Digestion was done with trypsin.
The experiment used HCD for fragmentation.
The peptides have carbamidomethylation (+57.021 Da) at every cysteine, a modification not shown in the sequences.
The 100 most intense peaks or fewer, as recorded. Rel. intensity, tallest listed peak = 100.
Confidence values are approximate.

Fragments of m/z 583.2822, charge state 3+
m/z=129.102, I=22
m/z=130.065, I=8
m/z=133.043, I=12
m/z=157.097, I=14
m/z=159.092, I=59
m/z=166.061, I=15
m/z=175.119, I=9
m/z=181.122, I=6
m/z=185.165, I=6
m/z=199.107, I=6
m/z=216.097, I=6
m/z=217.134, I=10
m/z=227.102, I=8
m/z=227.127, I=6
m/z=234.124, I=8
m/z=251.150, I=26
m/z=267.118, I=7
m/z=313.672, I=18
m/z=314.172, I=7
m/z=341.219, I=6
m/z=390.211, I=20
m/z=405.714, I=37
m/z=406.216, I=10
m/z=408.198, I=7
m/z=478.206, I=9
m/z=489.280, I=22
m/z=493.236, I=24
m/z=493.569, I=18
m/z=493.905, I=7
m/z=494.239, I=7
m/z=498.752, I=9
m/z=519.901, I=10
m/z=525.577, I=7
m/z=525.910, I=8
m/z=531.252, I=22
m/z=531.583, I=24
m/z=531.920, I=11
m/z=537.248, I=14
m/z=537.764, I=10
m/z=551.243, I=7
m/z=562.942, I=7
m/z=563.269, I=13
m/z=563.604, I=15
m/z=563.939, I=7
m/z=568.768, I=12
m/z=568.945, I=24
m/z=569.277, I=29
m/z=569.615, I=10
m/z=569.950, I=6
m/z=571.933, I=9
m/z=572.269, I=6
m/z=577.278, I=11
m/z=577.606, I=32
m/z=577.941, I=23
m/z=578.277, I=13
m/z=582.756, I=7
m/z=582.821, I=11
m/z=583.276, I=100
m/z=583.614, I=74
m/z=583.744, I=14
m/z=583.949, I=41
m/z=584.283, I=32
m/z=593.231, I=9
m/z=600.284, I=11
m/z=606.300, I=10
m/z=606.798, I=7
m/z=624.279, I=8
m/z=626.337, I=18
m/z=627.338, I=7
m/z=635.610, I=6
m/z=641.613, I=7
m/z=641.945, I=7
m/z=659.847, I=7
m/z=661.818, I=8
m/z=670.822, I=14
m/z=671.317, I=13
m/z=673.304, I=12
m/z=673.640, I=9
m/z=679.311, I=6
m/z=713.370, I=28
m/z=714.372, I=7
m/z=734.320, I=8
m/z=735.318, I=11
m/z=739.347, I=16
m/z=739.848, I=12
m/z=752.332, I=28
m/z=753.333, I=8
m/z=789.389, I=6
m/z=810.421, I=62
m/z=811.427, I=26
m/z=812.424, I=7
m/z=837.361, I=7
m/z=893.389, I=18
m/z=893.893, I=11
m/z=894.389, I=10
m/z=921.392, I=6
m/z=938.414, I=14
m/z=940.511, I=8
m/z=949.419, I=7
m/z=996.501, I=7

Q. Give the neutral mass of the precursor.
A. 1746.825 Da, from (m/z − 1.00728) × 3.

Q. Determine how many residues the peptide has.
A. Number of residues: 14.

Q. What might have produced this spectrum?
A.
* (+43.01)-INHESQWPSHVSQR, probability 0.99

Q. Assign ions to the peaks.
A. 583.276 [precursor+++]; 583.614 [precursor+++ M+1]; 810.421 [y7+]; 159.092 [imm. W]; 583.949 [precursor+++ M+2]; 405.714 [y7++]; 584.283 [precursor+++ M+3]; 577.606 [precursor-NH3+++]; 752.332 [b6+]; 713.370 [y6+]; 811.427 [y7+ M+1]; 493.236 [y12+++]; 531.583 [y13+++ M+1]; 577.941 [precursor-NH3+++ M+1]; 531.252 [y13+++]; 489.280 [y4+]; 129.102 [a1+]; 390.211 [y3+]; 626.337 [y5+]; 493.569 [y12+++ M+1]; 313.672 [y5++]; 739.347 [y12++]; 938.414 [b7+]; 670.822 [y11++]; 157.097 [b1+]; 578.277 [precursor-NH3+++ M+2]; 739.848 [y12++ M+1]; 577.278 [precursor-H2O+++]; 531.920 [y13+++ M+2]; 606.300 [y10++]; 406.216 [y7++ M+1]; 175.119 [y1+]; 498.752 [y8++]; 624.279 [b5+]; 753.333 [b6+ M+1]; 734.320 [b6-H2O+]; 661.818 [y11-H2O++]; 606.798 [y10++ M+1]; 493.905 [y12+++ M+2]; 812.424 [y7+ M+2]; 627.338 [y5+ M+1]; 714.372 [y6+ M+1]; 996.501 [y8+]; 408.198 [b3+]; 494.239 [y12+++ M+3]; 314.172 [y5++ M+1]; 921.392 [b7-NH3+]; 216.097 [internal SQ]